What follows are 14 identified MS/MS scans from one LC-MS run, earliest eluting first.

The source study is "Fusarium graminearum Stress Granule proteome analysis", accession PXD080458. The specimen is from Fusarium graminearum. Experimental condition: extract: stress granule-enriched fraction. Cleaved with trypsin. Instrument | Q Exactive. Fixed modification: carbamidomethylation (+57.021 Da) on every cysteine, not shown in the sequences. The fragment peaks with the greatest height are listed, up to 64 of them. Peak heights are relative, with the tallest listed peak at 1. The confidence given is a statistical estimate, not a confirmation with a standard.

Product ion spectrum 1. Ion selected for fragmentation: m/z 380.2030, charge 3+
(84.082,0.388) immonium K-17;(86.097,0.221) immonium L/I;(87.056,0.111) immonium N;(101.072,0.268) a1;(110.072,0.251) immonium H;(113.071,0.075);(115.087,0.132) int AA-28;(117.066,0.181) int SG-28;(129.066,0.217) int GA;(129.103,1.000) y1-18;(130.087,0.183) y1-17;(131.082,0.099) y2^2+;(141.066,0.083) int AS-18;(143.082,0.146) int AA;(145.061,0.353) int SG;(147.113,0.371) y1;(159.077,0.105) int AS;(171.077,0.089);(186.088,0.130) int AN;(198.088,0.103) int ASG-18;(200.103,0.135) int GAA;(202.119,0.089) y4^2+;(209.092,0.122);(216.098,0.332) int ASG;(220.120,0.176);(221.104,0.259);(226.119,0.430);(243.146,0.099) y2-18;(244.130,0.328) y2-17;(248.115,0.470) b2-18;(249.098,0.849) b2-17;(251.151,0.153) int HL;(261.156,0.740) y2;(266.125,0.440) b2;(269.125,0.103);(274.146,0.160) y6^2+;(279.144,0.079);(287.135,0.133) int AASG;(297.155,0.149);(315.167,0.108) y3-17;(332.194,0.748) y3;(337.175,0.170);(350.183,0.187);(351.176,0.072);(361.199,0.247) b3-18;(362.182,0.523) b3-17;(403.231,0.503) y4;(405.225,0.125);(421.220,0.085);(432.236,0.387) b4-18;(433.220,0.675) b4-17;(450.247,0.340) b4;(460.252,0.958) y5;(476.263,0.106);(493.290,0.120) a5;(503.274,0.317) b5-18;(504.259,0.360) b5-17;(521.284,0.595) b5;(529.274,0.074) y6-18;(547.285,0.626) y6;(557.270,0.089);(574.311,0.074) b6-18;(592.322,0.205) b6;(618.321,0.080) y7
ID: QHLAAASGAANK (prob. 0.99)
Chemical formula: C47H79N17O16
Stretches of unproven order: Q1-H2, L3-A4

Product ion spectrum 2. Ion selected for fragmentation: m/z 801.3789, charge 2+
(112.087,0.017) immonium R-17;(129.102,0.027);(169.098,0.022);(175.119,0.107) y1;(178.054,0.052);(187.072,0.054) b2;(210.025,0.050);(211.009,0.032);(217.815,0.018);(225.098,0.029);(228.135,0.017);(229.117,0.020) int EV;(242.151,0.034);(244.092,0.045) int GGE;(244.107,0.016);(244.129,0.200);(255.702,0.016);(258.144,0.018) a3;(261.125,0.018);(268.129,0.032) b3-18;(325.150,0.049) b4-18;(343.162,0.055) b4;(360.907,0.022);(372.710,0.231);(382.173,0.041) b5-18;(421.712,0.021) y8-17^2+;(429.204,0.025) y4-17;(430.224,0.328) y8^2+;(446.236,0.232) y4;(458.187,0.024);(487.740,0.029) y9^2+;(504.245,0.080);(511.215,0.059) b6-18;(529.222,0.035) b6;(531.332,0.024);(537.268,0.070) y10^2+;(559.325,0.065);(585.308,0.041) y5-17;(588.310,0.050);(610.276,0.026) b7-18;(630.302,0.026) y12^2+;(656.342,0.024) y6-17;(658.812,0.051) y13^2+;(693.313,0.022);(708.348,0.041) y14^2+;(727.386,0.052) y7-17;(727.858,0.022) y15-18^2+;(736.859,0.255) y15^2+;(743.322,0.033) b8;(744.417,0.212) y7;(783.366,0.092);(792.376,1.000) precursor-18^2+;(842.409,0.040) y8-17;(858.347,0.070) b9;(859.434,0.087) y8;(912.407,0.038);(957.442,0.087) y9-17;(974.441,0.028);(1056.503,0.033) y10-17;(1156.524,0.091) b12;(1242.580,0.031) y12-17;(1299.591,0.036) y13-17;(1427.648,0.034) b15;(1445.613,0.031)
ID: EGVGGEVDDAARPSSR (prob. 0.99)
Chemical formula: C63H104N22O27
Stretches of unproven order: G5-E6, A10-R12, P13-S15

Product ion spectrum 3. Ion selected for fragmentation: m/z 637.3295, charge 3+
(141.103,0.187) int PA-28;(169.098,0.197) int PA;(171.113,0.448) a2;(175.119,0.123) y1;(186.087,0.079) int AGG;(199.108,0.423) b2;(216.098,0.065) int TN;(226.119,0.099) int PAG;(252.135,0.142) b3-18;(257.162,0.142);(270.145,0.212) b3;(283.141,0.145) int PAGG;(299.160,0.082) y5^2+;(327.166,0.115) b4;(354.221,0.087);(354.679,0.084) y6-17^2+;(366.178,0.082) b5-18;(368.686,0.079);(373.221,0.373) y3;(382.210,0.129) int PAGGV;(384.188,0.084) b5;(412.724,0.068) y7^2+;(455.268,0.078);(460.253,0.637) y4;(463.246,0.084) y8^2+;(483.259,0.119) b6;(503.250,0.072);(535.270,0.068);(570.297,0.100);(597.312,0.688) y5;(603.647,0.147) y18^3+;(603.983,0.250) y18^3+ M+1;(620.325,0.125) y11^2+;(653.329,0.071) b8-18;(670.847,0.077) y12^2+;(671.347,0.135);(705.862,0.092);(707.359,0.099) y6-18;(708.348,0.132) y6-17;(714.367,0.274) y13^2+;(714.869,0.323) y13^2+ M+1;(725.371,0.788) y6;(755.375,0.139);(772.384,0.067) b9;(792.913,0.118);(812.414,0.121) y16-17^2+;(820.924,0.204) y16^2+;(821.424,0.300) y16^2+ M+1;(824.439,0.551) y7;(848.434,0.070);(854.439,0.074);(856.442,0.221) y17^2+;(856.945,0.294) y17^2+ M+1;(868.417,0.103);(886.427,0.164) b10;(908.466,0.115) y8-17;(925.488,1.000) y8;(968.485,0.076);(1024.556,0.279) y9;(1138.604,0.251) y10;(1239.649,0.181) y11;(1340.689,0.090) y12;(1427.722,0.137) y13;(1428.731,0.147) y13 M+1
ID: TPAGGVSTTNVTVQHSPTR (prob. 0.98)
Chemical formula: C79H132N26O29
Stretches of unproven order: P17-T18

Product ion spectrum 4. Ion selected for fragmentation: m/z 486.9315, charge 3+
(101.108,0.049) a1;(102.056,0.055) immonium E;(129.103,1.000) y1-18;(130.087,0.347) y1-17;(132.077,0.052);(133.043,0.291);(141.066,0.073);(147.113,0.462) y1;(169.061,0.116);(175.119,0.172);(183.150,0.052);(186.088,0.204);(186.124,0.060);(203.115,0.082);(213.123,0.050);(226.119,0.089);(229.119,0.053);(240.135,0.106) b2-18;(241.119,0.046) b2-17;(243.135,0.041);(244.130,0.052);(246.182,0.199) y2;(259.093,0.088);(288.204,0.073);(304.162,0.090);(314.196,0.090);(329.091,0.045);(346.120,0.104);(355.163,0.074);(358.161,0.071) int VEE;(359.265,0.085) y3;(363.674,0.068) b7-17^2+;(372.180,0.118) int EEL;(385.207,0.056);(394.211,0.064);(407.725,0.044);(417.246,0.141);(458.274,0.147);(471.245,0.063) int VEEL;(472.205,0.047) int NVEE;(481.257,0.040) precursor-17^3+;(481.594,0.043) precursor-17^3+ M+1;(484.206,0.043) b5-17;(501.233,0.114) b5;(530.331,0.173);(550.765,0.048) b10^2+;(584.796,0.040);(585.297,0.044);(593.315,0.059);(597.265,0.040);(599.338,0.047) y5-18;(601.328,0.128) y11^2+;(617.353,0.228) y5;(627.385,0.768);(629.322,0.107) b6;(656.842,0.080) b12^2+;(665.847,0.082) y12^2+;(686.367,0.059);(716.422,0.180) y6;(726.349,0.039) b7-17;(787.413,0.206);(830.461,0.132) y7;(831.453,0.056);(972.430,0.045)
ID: KEGADKNVEELVK (prob. 0.99)
Chemical formula: C62H107N17O23
Stretches of unproven order: G3-D5

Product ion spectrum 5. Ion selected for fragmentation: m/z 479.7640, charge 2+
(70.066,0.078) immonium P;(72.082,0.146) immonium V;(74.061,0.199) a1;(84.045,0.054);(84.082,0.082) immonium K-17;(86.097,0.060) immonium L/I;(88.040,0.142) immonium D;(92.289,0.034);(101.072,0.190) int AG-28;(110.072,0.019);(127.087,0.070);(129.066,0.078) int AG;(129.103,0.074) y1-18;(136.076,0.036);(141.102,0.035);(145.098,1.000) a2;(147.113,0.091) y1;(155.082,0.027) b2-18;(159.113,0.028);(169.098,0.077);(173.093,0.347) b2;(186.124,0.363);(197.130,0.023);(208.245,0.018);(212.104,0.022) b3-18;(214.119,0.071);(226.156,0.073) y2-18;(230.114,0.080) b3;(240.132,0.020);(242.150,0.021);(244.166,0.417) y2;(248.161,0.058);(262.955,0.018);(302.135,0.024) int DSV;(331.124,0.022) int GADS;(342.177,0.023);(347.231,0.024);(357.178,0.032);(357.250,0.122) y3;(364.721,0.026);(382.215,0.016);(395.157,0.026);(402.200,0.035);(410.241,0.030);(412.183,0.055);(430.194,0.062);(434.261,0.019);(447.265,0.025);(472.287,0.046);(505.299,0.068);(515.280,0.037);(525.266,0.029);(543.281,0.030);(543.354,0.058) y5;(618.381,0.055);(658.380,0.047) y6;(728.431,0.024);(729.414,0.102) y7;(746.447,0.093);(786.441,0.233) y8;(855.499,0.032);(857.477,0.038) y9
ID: TAGADSVLPK (prob. 0.99)
Chemical formula: C41H71N11O15
Stretches of unproven order: S6-V7
Likely co-fragmented peptide: NVQLASVTK, charge 2, m/z 480.28; its peaks: 214.119 -> b2, 248.161 -> y2, 342.177 -> b3, 347.231 -> y3, 434.261 -> y4, 505.299 -> y5, 618.381 -> y6, 746.447 -> y7

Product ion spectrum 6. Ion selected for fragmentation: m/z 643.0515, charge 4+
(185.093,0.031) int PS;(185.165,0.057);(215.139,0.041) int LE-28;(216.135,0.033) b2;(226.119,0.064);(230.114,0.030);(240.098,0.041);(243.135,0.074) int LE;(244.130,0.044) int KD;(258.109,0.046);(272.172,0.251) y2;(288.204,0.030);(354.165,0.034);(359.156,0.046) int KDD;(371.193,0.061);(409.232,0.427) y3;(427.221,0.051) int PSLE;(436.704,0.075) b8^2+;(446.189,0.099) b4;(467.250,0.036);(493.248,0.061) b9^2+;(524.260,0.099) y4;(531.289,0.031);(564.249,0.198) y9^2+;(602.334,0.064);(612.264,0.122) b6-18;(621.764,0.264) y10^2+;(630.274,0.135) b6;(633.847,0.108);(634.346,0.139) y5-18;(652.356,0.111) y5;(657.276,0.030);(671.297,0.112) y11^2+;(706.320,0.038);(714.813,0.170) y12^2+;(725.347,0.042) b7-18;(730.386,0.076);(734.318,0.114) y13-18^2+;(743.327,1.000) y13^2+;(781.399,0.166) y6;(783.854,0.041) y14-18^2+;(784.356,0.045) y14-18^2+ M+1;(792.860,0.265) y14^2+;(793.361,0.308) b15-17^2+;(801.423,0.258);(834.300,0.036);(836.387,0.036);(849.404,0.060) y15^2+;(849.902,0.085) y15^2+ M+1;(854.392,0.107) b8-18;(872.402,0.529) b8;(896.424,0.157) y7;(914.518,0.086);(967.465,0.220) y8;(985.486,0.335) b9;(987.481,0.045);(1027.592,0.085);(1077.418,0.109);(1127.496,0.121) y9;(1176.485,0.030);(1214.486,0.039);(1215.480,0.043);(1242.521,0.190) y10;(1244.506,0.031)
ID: SKDDPSLELVGSVDCADEKDHPR (prob. 0.99)
Chemical formula: C105H169N31O42S
Stretches of unproven order: S1-K2, P5-S6, L7-E8, P22-R23

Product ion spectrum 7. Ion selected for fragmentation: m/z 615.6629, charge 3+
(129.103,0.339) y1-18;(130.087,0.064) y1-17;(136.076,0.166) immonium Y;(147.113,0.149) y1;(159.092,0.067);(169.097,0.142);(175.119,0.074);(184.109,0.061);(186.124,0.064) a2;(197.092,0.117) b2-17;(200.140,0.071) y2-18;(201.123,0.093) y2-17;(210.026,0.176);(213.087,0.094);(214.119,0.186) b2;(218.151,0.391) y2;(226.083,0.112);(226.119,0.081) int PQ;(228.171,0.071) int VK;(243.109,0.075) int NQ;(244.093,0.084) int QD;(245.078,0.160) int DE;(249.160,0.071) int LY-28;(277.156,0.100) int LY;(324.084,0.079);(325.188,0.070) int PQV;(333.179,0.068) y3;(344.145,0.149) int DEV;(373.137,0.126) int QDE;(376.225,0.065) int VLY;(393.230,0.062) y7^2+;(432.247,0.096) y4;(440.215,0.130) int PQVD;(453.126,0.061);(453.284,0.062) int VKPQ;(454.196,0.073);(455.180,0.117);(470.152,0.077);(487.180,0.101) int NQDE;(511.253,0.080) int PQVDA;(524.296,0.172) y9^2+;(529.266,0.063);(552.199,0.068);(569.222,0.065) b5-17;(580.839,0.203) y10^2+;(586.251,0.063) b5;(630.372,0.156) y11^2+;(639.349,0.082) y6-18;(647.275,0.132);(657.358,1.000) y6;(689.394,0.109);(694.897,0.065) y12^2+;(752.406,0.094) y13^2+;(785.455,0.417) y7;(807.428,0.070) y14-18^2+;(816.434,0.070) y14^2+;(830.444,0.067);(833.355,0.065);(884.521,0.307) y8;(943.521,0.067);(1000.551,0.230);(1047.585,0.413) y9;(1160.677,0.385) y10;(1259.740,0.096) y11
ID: VNQDEVLYVKPQVDAK (prob. 0.99)
Chemical formula: C82H133N21O27
Stretches of unproven order: V1-N2, P11-Q12

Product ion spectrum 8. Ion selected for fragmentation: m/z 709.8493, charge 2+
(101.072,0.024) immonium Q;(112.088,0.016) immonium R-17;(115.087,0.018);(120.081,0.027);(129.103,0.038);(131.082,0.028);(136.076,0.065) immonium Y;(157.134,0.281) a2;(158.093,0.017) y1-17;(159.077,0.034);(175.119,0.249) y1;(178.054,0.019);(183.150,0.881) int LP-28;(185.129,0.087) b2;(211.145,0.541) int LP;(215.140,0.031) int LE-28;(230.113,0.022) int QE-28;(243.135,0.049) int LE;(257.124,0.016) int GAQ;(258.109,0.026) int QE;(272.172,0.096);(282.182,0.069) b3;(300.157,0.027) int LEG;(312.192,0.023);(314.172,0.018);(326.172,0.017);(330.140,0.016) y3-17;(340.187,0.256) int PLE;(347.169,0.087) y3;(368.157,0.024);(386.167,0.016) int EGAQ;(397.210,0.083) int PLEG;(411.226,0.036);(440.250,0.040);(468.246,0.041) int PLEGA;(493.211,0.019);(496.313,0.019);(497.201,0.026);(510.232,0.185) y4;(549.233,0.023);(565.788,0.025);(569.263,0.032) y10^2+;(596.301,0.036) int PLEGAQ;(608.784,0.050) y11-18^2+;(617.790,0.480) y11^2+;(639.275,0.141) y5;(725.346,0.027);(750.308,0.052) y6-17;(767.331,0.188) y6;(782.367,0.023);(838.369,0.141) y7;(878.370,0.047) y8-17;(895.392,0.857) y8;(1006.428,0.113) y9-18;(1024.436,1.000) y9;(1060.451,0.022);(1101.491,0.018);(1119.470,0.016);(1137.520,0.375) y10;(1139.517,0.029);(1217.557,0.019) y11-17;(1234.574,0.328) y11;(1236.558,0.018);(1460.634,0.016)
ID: ALPLEGAQEYGDR (prob. 0.99)
Chemical formula: C61H95N17O22
Stretches of unproven order: A1-L2, G11-D12

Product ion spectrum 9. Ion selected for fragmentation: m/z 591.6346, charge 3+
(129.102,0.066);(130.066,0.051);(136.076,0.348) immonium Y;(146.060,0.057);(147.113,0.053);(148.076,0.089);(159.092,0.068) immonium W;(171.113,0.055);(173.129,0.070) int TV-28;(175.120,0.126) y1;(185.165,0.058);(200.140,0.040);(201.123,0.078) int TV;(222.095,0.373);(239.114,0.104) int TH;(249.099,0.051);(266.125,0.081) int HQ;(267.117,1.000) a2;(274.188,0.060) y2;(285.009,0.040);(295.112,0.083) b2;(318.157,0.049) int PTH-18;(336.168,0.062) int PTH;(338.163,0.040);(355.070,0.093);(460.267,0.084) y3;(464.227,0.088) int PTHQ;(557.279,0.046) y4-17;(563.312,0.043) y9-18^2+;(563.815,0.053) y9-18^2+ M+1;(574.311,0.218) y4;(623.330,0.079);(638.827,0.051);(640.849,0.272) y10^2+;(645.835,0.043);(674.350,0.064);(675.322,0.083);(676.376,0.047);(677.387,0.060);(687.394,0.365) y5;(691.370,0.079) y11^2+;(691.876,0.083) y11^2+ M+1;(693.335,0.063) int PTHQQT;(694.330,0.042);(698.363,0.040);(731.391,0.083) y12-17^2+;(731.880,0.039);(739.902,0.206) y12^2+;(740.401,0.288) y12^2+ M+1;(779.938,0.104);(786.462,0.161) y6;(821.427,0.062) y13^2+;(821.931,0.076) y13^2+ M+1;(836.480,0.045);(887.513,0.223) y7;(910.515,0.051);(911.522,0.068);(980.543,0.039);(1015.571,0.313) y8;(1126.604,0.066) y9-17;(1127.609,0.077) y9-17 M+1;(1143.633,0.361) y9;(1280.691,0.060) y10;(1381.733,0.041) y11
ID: MYPTHQQTVLNWVR (prob. 0.99)
Chemical formula: C80H121N23O21S
Stretches of unproven order: none

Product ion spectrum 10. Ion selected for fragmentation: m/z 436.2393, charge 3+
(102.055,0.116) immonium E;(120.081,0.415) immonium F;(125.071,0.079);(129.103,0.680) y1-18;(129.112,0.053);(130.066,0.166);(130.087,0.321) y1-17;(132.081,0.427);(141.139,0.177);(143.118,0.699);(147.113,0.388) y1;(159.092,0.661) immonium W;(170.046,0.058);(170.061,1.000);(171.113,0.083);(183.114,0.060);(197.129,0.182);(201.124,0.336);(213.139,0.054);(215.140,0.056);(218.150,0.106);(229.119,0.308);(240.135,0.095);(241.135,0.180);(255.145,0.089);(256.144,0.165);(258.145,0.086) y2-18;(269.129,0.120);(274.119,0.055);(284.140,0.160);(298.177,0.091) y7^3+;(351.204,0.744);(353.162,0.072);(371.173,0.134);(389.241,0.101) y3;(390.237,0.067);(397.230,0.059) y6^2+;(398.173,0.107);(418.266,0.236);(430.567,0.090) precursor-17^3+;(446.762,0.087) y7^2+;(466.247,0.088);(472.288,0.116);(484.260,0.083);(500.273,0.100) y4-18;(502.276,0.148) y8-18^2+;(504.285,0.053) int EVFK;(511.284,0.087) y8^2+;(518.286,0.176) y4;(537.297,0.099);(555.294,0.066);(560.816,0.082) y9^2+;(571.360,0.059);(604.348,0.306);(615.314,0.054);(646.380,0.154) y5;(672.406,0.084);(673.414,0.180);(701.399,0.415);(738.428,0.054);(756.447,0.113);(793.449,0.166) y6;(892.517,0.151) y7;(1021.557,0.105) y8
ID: WVEVFKEIEK (prob. 0.99)
Chemical formula: C63H95N13O17
Stretches of unproven order: I8-E9

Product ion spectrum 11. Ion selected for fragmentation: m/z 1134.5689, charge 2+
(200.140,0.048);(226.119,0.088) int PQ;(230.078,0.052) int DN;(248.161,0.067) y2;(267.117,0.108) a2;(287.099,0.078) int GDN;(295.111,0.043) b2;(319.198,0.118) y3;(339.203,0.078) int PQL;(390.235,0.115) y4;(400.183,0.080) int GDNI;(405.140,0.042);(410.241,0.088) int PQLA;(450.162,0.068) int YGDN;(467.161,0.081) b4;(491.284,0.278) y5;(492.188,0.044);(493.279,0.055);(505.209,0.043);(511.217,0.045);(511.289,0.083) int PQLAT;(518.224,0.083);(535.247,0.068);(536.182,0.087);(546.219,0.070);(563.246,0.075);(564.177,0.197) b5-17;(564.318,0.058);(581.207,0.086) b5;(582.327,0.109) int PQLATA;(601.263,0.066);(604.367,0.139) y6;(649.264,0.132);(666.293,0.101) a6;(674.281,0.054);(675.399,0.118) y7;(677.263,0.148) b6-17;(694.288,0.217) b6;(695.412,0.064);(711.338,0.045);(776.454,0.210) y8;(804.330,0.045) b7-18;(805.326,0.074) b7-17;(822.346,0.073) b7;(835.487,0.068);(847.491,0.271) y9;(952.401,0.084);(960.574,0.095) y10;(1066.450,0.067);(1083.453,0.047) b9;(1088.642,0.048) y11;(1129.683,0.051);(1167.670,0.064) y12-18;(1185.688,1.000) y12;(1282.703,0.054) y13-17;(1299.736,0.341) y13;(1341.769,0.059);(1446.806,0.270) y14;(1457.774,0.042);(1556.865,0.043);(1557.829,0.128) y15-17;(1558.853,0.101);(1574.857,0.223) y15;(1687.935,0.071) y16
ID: MYGDNIQFNPQLATAITAATK (prob. 0.99)
Chemical formula: C100H158N26O32S
Stretches of unproven order: M1-Y2, G3-D4, T20-K21

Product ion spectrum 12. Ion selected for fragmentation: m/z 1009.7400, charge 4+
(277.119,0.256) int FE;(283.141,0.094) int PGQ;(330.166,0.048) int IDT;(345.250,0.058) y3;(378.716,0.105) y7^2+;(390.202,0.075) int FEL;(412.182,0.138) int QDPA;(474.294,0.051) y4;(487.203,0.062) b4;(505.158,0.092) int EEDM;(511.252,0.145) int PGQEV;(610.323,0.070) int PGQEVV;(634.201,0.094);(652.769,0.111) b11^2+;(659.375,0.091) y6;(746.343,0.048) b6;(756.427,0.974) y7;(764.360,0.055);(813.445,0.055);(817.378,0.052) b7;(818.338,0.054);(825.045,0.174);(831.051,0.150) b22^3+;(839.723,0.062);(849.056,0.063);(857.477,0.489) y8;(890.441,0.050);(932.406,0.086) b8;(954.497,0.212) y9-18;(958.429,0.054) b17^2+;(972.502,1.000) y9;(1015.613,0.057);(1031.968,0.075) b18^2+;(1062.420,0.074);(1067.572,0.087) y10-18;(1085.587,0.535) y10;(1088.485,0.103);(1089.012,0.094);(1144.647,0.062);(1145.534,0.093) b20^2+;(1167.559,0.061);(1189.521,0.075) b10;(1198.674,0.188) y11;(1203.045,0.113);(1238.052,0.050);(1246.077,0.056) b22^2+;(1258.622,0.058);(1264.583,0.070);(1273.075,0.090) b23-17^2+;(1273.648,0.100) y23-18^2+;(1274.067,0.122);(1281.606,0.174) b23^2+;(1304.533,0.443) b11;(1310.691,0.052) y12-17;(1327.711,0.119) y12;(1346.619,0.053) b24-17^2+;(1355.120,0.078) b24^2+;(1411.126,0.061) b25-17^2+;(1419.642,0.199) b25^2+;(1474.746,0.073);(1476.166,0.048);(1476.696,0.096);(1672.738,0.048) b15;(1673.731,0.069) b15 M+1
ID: IEEDMKADEQDPASIKDFLNNSAFELIDTPGQEVVK (prob. 0.99)
Chemical formula: C175H275N43O64S
Stretches of unproven order: I1-D4, M5-K6, E9-Q10, P12-I15, K16-D17, L19-N20, N21-S22, G31-Q32, V34-K36

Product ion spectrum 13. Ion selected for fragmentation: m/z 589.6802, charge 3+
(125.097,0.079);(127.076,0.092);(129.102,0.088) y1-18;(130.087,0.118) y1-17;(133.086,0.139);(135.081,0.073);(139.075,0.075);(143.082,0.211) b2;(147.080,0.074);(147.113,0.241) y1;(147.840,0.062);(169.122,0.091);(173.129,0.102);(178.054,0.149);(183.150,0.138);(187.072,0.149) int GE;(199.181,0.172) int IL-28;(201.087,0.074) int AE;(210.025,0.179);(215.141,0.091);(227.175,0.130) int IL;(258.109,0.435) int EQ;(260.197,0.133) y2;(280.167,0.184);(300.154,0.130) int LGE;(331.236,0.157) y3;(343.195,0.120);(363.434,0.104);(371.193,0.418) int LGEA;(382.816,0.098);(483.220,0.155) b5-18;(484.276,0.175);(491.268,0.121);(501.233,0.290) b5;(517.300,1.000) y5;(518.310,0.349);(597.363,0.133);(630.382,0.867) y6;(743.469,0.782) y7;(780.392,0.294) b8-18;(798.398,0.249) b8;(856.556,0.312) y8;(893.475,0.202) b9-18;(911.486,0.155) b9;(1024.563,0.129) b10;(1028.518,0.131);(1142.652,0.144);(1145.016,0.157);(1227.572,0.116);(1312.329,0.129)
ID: AAEQTPLSILLLGEAIK (prob. 0.99)
Chemical formula: C80H139N19O25
Stretches of unproven order: E3-T5, P6-S8, G13-E14

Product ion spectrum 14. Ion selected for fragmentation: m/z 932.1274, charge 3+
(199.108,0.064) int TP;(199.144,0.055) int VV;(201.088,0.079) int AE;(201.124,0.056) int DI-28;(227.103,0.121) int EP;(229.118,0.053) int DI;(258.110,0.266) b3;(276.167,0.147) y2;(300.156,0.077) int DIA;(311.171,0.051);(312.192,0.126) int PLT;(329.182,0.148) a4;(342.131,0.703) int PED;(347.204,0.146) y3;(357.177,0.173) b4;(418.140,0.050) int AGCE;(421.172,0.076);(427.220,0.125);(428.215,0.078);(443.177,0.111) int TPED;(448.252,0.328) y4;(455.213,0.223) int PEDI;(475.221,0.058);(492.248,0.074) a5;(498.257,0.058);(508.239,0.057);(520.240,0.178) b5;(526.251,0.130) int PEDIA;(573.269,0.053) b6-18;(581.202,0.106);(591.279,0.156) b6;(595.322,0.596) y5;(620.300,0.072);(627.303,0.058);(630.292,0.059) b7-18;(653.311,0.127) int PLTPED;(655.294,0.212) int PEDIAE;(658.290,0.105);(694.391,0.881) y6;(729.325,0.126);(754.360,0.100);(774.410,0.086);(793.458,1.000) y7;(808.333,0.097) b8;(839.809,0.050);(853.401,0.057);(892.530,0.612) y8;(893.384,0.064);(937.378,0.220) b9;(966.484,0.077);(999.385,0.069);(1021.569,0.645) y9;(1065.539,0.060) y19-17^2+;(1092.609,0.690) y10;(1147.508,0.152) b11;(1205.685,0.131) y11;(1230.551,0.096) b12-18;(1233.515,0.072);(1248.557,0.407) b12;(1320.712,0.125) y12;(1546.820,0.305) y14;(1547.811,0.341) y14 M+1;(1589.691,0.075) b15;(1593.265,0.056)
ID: ADAVYAGCEPLTPEDIAEVVVFTATR (prob. 0.99)
Chemical formula: C123H192N30O42S
Stretches of unproven order: A1-A3, G7-C8, P10-L11, P13-E14, T25-R26